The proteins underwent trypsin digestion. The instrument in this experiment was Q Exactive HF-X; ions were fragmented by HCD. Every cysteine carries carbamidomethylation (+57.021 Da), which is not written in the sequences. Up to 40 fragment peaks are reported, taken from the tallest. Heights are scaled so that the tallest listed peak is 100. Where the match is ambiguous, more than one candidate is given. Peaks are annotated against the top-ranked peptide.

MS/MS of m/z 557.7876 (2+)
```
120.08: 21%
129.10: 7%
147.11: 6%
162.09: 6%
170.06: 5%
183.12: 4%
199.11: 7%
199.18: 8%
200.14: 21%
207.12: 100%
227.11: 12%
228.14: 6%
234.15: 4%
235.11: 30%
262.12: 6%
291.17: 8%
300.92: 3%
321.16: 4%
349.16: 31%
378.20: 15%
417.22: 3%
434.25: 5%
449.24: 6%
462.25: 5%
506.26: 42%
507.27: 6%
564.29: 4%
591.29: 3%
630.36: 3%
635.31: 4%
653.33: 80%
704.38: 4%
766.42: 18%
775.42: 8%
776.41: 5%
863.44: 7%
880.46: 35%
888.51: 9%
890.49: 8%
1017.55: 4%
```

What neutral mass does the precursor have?
The m/z less the proton mass (1.00728), all multiplied by 2, is 1113.561 Da.

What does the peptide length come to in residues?
It has 11 residues.

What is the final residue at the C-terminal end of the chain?
K, that is, lysine.

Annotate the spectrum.
147.11 y1 +K, 234.15 y2 +S, 291.17 y3 +G, 378.20 y4 +S, 449.24 y5 +A, 506.26 y6 +G, 653.33 y7 +F, 766.42 y8 +I, 880.46 y9 +N, 235.11 b2 +SF, 349.16 b3 +N, 129.10 y1-H2O, 863.44 y9-NH3, 207.12 a2, 321.16 a3, 200.14 NI-CO internal, 228.14 NI internal, 262.12 FN internal, 120.08 F immonium

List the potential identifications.
SFNIFGASGSK
How sure: 99%
Could also be: none

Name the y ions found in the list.
y1, y2, y3, y4, y5, y6, y7, y8 and y9.

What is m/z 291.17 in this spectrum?
The ion y3 gives the peak at m/z 291.17; it corresponds to the last 3 residues (GSK), charge 1+.